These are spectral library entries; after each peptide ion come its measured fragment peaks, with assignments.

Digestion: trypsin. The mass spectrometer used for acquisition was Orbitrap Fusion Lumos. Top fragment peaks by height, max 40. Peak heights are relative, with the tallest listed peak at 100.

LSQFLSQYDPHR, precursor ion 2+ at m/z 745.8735
173.128(2) [a2]
175.119(14) [y1]
183.113(3) [b2-H2O]
201.123(4) [b2]
216.098(12) [int(SQ)]
231.113(3)
233.165(3) [int(FL-CO)]
235.119(4) [int(PH)]
248.139(5) [int(QF-CO)]
261.160(3) [int(FL)]
276.134(4) [int(QF)]
311.172(13) [b3-H2O]
329.183(8) [b3]
349.198(3)
363.167(8) [int(SQF)]
372.192(2)
389.220(2) [int(QFL)]
391.219(2) [y3-H2O]
392.205(9) [y3-NH3]
409.231(100) [y3]
431.229(2)
448.255(4) [a4]
458.240(3) [b4-H2O]
476.251(7) [b4]
524.258(6) [y4]
687.320(12) [y5]
798.352(3) [y6-NH3]
815.378(14) [y6]
846.376(3)
864.387(2)
884.402(2) [y7-H2O]
885.387(5) [y7-NH3]
902.411(67) [y7]
997.476(4) [y8-H2O]
1015.494(42) [y8]
1145.531(3) [y9-NH3]
1162.561(38) [y9]
1272.609(4) [y10-H2O]
1290.618(5) [y10]
1377.656(5) [y11]
Match probability: 0.99

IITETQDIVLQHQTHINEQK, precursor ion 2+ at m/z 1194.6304
199.180(50) [a2]
227.175(41) [b2]
231.097(23) [int(TE)]
258.145(13) [y2-NH3]
310.212(18) [b3-H2O]
314.134(15) [int(TET-H2O)]
328.222(14) [b3]
332.144(18) [int(TET)]
345.140(31) [int(TQD)]
386.204(12) [y3-H2O]
458.225(14) [int(TQDI)]
518.255(65) [y4]
557.219(13)
575.230(41)
631.341(23) [y5]
670.301(17)
688.315(35)
745.370(18)
768.400(40) [y6]
769.389(14)
783.390(17) [b7-H2O]
801.396(60) [b7]
852.416(13) [y7-NH3]
869.440(52) [y7]
957.521(12)
980.473(19) [y8-NH3]
997.502(20) [y8]
1072.550(15) [y18-H2O^2]
1116.545(12) [y9-H2O]
1117.528(23) [y9-NH3]
1134.559(100) [y9]
1244.594(27) [y10-H2O]
1262.620(27) [y10]
1358.661(19) [y11-NH3]
1375.693(53) [y11]
1474.777(64) [y12]
1587.857(25) [y13]
1702.863(22) [y14]
1931.976(18) [y16]
2387.228(55)
Match probability: 0.99

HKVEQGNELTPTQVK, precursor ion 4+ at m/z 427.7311
101.067(16)
102.055(28) [imm(E)]
110.071(52) [imm(H)]
120.080(31)
129.102(51) [y1-H2O]
130.086(23) [y1-NH3]
136.075(17)
147.112(35) [y1]
171.113(13)
175.119(24)
187.108(24)
199.180(30)
230.113(19)
235.138(13)
240.098(13)
246.181(15) [y2]
266.160(12) [b2]
309.154(39) [int(PTQ-H2O)]
314.172(11)
317.175(21)
327.166(37) [int(PTQ)]
331.207(13)
339.112(19)
356.229(11) [y3-H2O]
357.214(14) [y3-NH3]
380.177(13)
468.265(16)
475.288(24) [y4]
485.271(12) [int(KVEQ)]
572.340(97) [y5]
609.328(11)
626.337(30)
627.338(100)
639.328(25)
722.412(13)
740.421(28)
776.368(33) [b7-NH3]
793.385(27)
905.419(20)
922.436(33) [b8]
Match probability: 0.99